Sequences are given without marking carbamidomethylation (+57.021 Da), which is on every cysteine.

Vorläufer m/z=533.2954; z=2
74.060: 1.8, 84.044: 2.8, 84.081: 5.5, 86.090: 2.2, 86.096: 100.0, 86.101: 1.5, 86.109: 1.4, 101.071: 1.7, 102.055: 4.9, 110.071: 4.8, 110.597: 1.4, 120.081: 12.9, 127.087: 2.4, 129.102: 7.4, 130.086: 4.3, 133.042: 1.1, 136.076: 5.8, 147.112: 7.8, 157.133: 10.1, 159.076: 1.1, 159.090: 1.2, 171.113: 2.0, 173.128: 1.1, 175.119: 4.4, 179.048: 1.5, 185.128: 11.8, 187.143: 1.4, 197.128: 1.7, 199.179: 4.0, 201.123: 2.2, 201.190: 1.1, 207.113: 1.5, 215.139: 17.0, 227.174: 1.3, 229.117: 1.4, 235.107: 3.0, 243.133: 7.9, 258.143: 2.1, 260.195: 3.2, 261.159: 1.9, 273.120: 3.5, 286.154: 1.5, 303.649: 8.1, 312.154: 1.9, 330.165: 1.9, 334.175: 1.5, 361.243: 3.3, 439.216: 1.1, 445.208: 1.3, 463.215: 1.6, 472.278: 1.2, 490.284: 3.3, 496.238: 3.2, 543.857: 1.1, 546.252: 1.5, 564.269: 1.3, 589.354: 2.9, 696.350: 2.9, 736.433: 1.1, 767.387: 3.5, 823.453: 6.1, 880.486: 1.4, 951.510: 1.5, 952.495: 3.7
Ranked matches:
  IESFVETLK	very strong
Mods: none
Monoisotopic mass: 1064.5754 Da
Precursor error: +0.8 ppm
Matched intensity: 67%
Cleavages seen: 8 of 8
Species: Homo sapiens
Observed mass: 1064.576 Da
Fragment ions: y1+ (147.11); y2+ (260.20); y3+ (361.24); y4+ (490.28); y5+ (589.35); y7+ (823.45); y8+ (952.50); b2+ (243.13); b3+ (330.17); y1-H2O+ (129.10); y1-NH3+ (130.09); y4-H2O+ (472.28); b3-H2O+ (312.15); a2+ (215.14); int VE-CO (201.12); int SF-CO (207.11); int VE (229.12); int SF (235.11); int SFV (334.18); int ESFV (463.22); immonium T (74.06); immonium E-H2O (84.04); immonium K-NH3 (84.08); immonium L/I (86.10); immonium E (102.06); immonium F (120.08)
Probably mixed in: LALASLGYEK (2+), giving b2+ (185.13); y3+ (439.22); y4+ (496.24); y6+ (696.35); y7+ (767.39); y9+ (951.51)

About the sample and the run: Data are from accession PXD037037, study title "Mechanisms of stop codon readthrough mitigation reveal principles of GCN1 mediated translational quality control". The study's record names Caenorhabditis elegans and Homo sapiens. Proteins were cut into peptides with trypsin. Fragmentation by HCD; spectra measured on Q Exactive HF.